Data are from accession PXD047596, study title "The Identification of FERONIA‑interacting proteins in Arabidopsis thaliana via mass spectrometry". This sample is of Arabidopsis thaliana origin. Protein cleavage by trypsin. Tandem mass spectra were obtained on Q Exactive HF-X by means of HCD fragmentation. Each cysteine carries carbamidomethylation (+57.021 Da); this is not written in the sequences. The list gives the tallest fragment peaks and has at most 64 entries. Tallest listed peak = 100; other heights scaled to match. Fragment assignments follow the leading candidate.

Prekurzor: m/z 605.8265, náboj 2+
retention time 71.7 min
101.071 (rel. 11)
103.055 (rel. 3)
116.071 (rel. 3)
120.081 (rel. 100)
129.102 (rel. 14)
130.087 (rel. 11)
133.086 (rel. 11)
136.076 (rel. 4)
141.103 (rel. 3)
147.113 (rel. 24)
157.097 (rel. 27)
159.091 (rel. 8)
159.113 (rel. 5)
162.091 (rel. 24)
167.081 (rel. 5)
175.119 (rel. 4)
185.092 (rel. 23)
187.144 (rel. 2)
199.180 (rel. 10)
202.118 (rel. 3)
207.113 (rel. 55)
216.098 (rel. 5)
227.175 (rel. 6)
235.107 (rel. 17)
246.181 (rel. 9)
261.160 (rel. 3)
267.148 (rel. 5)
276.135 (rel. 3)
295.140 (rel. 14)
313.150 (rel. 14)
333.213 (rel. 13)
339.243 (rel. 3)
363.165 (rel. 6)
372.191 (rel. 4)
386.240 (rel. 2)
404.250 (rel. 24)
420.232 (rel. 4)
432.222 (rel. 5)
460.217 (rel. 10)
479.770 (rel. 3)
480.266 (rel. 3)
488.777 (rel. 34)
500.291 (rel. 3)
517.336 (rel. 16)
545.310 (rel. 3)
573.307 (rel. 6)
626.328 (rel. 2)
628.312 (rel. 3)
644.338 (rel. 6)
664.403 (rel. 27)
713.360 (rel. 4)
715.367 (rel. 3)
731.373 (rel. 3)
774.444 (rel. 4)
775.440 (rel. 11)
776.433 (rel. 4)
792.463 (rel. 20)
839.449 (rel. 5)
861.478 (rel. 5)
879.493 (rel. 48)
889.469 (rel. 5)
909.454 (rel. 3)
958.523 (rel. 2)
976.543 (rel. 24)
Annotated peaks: 147.113 -> y1 +K; 246.181 -> y2 +V; 333.213 -> y3 +S; 404.250 -> y4 +A; 517.336 -> y5 +L; 664.403 -> y6 +F; 792.463 -> y7 +Q; 879.493 -> y8 +S; 976.543 -> y9 +P; 488.777 -> y9^2+; 235.107 -> b2 +FS; 129.102 -> y1-H2O; 130.087 -> y1-NH3; 386.240 -> y4-H2O; 774.444 -> y7-H2O; 775.440 -> y7-NH3; 861.478 -> y8-H2O; 479.770 -> y9-H2O^2+; 480.266 -> y9-NH3^2+; 207.113 -> a2; 157.097 -> SP-CO internal; 167.081 -> SP-H2O internal; 185.092 -> SP internal; 216.098 -> SQ internal; 261.160 -> FL internal; 276.135 -> QF internal; 295.140 -> PSQ-H2O internal; 313.150 -> PSQ internal; 363.165 -> SQF internal; 460.217 -> PSQF internal; 573.307 -> PSQFL internal; 644.338 -> PSQFLA internal; 101.071 -> immonium Q; 120.081 -> immonium F
Best match: FSPSQFLASVK - very strong, 99%
PTMs: none
Intensity explained: 80%
Bond coverage: 9 of 10
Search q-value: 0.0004
Stretches of unproven order: F1-S2